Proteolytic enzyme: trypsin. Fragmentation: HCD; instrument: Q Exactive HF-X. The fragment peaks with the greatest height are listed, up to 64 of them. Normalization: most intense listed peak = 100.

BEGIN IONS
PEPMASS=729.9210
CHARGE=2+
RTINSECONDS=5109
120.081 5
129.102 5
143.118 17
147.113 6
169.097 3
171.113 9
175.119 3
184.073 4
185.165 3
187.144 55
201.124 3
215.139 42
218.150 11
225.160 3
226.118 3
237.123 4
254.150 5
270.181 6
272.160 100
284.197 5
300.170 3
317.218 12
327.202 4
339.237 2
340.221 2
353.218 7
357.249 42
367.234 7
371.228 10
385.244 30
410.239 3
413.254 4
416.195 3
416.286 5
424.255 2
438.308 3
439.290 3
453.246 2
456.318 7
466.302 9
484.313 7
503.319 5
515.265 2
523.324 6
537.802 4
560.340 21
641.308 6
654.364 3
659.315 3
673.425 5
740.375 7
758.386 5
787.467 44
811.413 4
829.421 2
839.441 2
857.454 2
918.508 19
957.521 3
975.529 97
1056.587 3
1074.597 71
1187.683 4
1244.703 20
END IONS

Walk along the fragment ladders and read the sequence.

The precursor at m/z 729.9210, charge 2+, has a neutral mass of 1457.827 Da.

y ladder (C-terminus first), start = water + proton (19.018):
y1 147.113: +128.095 = K
y2 218.150: +71.037 = A
y3 317.218: +99.068 = V
y4 416.286: +99.068 = V
y5 503.319: +87.033 = S
y6 560.340: +57.021 = G
y7 673.425: +113.085 = L/I
y(n) 787.467: +114.042 = maybe N, or G + G
y(n) 918.508: +131.041 = M
y(n) 975.529: +57.021 = G
y(n) 1074.597: +99.068 = V
y(n) 1187.683: +113.086 = L/I
y(n) 1244.703: +57.020 = G
From the last y ion to the intact peptide (MH+): 214.13 = a gap consistent with L/I + T

b series | from N-terminus | start H+ (1.007):
b2 215.139: +214.132 = a gap consistent with L/I + T
b3 272.160: +57.021 = G
b4 385.244: +113.084 = L/I
b5 484.313: +99.069 = V

Sequence with mass gaps: {214.132}GLVGM{114.042}LGSVVAK. I and L are not distinguished.

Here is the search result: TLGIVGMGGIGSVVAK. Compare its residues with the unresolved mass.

214.132 Da is TL, whose residues add up to 214.132.
114.042 Da is GG, whose residues add up to 114.043.
The whole peptide comes to 1457.828 Da, against 1457.827 measured.

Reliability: near certain
Ion assignments: [(272.160, "b3+"), (975.529, "y11+"), (1074.597, "y12+"), (187.144, "a2+"), (787.467, "y9+"), (215.139, "b2+"), (357.249, "a4+"), (385.244, "b4+"), (560.340, "y6+"), (1244.703, "y14+"), (918.508, "y10+"), (143.118, "int LG-CO"), (317.218, "y3+"), (218.150, "y2+"), (466.302, "b5-H2O+"), (171.113, "int LG"), (456.318, "a5+"), (484.313, "b5+"), (367.234, "b4-H2O+"), (147.113, "y1+"), (270.181, "int GIV"), (523.324, "b6-H2O+"), (254.150, "b3-H2O+"), (284.197, "int LGI"), (673.425, "y7+"), (129.102, "y1-H2O+"), (503.319, "y5+"), (416.286, "y4+"), (1187.683, "y13+"), (537.802, "y12++"), (327.202, "int GIVG"), (201.124, "y2-NH3+"), (1056.587, "y12-H2O+"), (957.521, "y11-H2O+"), (654.364, "b7-H2O+")]